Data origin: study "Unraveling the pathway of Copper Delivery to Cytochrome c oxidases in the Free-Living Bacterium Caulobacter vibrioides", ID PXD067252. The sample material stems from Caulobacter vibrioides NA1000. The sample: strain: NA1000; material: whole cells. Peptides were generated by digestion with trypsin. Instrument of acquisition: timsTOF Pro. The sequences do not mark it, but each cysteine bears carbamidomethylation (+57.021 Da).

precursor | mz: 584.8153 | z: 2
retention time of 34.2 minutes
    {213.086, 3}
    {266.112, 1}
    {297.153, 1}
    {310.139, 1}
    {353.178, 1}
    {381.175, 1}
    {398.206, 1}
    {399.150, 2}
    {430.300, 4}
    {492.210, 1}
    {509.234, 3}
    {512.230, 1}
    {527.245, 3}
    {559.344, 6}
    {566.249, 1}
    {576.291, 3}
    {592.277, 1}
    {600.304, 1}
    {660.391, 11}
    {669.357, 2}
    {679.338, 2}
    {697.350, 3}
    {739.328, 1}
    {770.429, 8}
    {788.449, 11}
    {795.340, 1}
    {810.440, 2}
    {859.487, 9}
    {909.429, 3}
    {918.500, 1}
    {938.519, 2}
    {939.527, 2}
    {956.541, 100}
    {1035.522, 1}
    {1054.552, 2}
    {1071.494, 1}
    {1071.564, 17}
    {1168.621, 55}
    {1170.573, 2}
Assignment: PDPAQTEGLLK 99%
Calculated mass: 1167.6136 Da
Error: +2.1 ppm
Bond coverage: 8 of 10
Source protein: Alanine dehydrogenase (CCNA_03689, A0A0H3CC84)
Species: Caulobacter vibrioides
Termini: one end was not made by the enzyme
Assigned peaks:
    {213.086, 3} b2
    {266.112, 1} unassigned
    {297.153, 1} internal-PAQ
    {310.139, 1} b3
    {353.178, 1} a4
    {381.175, 1} b4
    {398.206, 1} unassigned
    {399.150, 2} unassigned
    {430.300, 4} y4
    {492.210, 1} b5-NH3
    {509.234, 3} b5
    {512.230, 1} unassigned
    {527.245, 3} internal-PAQTE
    {559.344, 6} y5
    {566.249, 1} unassigned
    {576.291, 3} unassigned
    {592.277, 1} unassigned
    {600.304, 1} unassigned
    {660.391, 11} y6
    {669.357, 2} unassigned
    {679.338, 2} unassigned
    {697.350, 3} unassigned
    {739.328, 1} b7
    {770.429, 8} unassigned
    {788.449, 11} y7
    {795.340, 1} unassigned
    {810.440, 2} unassigned
    {859.487, 9} y8
    {909.429, 3} b9
    {918.500, 1} unassigned
    {938.519, 2} y9-H2O
    {939.527, 2} y9-H2O 13C
    {956.541, 100} y9
    {1035.522, 1} unassigned
    {1054.552, 2} unassigned
    {1071.494, 1} unassigned
    {1071.564, 17} y10
    {1168.621, 55} precursor
    {1170.573, 2} unassigned